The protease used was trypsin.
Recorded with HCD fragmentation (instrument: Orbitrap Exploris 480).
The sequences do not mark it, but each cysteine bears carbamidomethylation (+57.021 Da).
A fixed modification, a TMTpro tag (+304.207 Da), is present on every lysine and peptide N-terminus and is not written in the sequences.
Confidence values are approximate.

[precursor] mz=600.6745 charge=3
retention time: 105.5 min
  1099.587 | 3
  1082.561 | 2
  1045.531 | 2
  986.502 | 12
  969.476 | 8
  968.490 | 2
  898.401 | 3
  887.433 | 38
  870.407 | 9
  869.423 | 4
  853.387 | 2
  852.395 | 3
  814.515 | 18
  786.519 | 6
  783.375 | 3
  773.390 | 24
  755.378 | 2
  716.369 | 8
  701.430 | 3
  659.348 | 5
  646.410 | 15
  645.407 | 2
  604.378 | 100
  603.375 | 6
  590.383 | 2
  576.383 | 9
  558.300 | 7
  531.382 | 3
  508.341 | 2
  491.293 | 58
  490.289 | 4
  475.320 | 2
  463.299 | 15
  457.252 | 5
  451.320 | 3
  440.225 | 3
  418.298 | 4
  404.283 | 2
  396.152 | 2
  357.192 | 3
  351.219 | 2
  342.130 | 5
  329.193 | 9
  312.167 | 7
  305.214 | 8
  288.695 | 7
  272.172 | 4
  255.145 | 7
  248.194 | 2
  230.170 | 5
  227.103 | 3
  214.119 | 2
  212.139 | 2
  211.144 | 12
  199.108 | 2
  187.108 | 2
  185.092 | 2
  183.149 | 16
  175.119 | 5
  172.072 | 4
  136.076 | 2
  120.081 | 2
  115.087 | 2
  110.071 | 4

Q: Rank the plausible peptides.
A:
* WIPLVNGGTTQGPR (0.99)

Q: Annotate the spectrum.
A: NG internal 172.072, y1 175.119, IP-CO internal 183.149, IP internal 211.144, VN internal 214.119, y2-NH3 255.145, y2 272.172, tag ion 305.214, y3-NH3 312.167, y3 329.193, y4-NH3 440.225, y4 457.252, a1 463.299, b1 491.293, y5 558.300, a2 576.383, b2 604.378, y6 659.348, b3 701.430, y7 716.369, y8-H2O 755.378, y8 773.390, a4 786.519, b4 814.515, y9-H2O 869.423, y9-NH3 870.407, y9 887.433, y10-H2O 968.490, y10-NH3 969.476, y10 986.502, y11-NH3 1082.561, y11 1099.587